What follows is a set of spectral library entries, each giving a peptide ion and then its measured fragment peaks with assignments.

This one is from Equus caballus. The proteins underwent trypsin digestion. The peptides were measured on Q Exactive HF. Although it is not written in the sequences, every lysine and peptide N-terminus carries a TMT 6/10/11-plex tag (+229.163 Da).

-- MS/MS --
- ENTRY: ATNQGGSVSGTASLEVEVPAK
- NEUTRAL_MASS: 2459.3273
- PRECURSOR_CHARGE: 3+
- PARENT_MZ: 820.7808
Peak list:
> 110.072 3
> 173.128 4 [int(SL-CO)]
> 176.159 2
> 183.113 3 [int(SL-H2O)]
> 201.123 8 [int(SL)]
> 211.107 2 [int(EV-H2O)]
> 228.098 4
> 229.118 6 [int(EV)]
> 230.170 23 [whole tag]
> 243.134 4 [int(LE)]
> 248.180 3
> 272.686 4 [y3++]
> 299.135 3
> 301.207 2 [b1]
> 330.165 4 [int(SLE)]
> 331.217 2
> 351.192 2
> 368.156 3
> 376.275 26 [y1]
> 379.703 3
> 386.167 2
> 414.214 7
> 423.219 5
> 447.312 9 [y2]
> 449.750 2
> 457.297 2
> 463.748 9
> 470.758 3
> 472.753 3
> 474.323 6
> 507.264 3
> 516.269 5
> 516.298 4 [b3]
> 535.775 3
> 543.362 3
> 544.365 100 [y3]
> 586.299 4
> 595.304 3
> 621.817 5
> 643.434 15 [y4]
> 644.357 7 [b4]
> 656.328 6
> 665.332 4
> 701.378 5 [b5]
> 758.399 8 [b6]
> 772.476 12 [y5]
> 799.480 4
> 817.436 3 [a7]
> 827.420 9 [b7-H2O]
> 845.431 17 [b7]
> 871.545 7 [y6]
> 916.506 4 [a8]
> 926.490 4 [b8-H2O]
> 944.499 21 [b8]
> 952.994 2
> 953.495 4
> 1000.587 4 [y7]
> 1031.532 11 [b9]
> 1051.555 2
> 1088.552 5 [b10]
> 1189.601 5 [b11]
> 1260.636 5 [b12]
> 1329.659 7 [b13-H2O]
> 1347.671 4 [b13]
Reliability: 99%

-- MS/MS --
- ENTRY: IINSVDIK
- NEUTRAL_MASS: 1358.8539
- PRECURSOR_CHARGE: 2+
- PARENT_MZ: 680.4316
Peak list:
> 110.072 4
> 156.113 4
> 158.092 5
> 173.149 5
> 175.119 20
> 175.144 6
> 175.156 3
> 176.159 6
> 186.153 3
> 188.159 7
> 229.166 4
> 230.170 100 [whole tag]
> 248.181 6
> 271.176 8
> 276.192 4
> 283.140 12
> 288.203 74
> 302.987 4
> 315.259 16 [a1]
> 316.163 5
> 343.254 24 [b1]
> 349.243 21
> 376.275 17 [y1]
> 377.238 26
> 387.193 4
> 396.223 4
> 447.255 6
> 451.715 4
> 456.338 8 [b2]
> 488.215 7
> 489.359 26 [y2]
> 502.213 4
> 531.313 3
> 562.285 4
> 570.381 6 [b3]
> 604.386 7 [y3]
> 631.319 8
> 631.376 3
> 657.413 5 [b4]
> 659.371 10
> 671.922 4 [parent-NH3++]
> 696.330 6
> 706.354 3
> 756.480 4 [b5]
> 772.455 4
> 790.486 5 [y5]
> 793.383 12
> 871.508 19 [b6]
> 886.474 3
> 904.529 8 [y6]
> 983.526 30
> 984.595 4 [b7]
> 993.435 3
> 1017.612 10 [y7]
> 1021.428 9
> 1072.562 11
> 1130.594 3
> 1130.698 3
> 1201.631 6
> 1201.737 6
> 1202.632 12
> 1202.736 12
> 1204.641 7
> 1205.641 8
Reliability: 99%

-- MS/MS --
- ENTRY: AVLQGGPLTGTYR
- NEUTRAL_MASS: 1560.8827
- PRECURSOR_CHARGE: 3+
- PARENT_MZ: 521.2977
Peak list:
> 110.072 32
> 120.081 29
> 136.076 16 [Imm-Y]
> 146.060 25
> 155.081 9
> 157.133 10
> 158.092 8 [y1-NH3]
> 174.055 16
> 175.119 32 [y1]
> 183.149 37
> 188.160 12
> 211.144 10
> 213.067 11
> 217.082 8
> 230.170 94 [whole tag]
> 248.181 12
> 264.158 17
> 273.212 8 [a1]
> 301.207 36 [b1]
> 315.259 9
> 321.155 12 [y2-NH3]
> 321.212 8
> 343.254 16
> 349.723 11
> 360.244 10
> 372.280 16 [a2]
> 376.275 43
> 388.239 32
> 395.216 7 [y7-H2O++]
> 400.275 100 [b2]
> 402.255 7
> 412.742 7
> 444.301 7
> 472.297 43
> 477.323 33
> 480.770 18
> 481.272 20
> 496.251 36 [y4]
> 507.313 17
> 513.359 85 [b3]
> 530.386 18
> 535.307 53
> 553.273 7
> 571.365 23
> 578.349 14
> 597.299 71 [y5]
> 602.337 8
> 602.720 9
> 606.344 64
> 641.418 14 [b4]
> 645.851 19
> 646.352 31
> 649.387 9
> 651.411 7
> 677.381 39
> 698.440 15 [b5]
> 710.383 28 [y6]
> 727.466 7 [a6]
> 738.436 17 [b6-NH3]
> 755.461 50 [b6]
> 807.435 28 [y7]
> 864.458 7 [y8]
> 921.478 21 [y9]
> 1134.571 7
Reliability: 99%

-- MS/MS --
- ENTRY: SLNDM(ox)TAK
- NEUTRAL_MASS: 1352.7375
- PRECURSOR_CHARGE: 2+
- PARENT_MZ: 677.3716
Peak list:
> 110.072 29
> 156.123 1
> 173.149 3
> 175.119 1
> 175.156 2
> 176.160 3
> 186.153 1
> 188.160 3
> 230.170 35 [whole tag]
> 248.180 9
> 273.212 2
> 289.207 5 [a1]
> 295.151 1
> 301.243 1
> 317.202 10 [b1]
> 376.275 13 [y1]
> 402.291 4 [a2]
> 430.285 5 [b2]
> 447.312 16 [y2]
> 516.310 16
> 516.334 3 [a3]
> 531.333 2 [y3-NH3]
> 544.328 4 [b3]
> 548.360 5 [y3]
> 556.329 4
> 565.235 2
> 572.853 3
> 587.372 2
> 593.231 1
> 608.371 2
> 609.367 2
> 623.363 4
> 631.358 11 [a4]
> 631.395 12 [y4-CH4SO]
> 636.370 5
> 636.865 5
> 644.875 9
> 645.376 100 [parent-CH4SO++]
> 649.408 2
> 659.355 19 [b4]
> 669.863 5
> 695.395 1 [y4]
> 742.393 2 [b5-CH4SO]
> 746.423 3 [y5-CH4SO]
> 789.430 1
> 843.440 3 [b6-CH4SO]
> 860.466 5 [y6-CH4SO]
> 874.486 1
> 914.476 3 [b7-CH4SO]
> 932.487 1
> 973.551 3 [y7-CH4SO]
> 1031.613 6
> 1060.580 4
> 1114.600 2
> 1115.597 2
> 1117.609 2
> 1131.619 10
> 1132.620 16
> 1134.629 10
> 1144.698 2
> 1195.612 1
> 1196.619 3
> 1199.607 1
> 1215.736 1
Reliability: 99%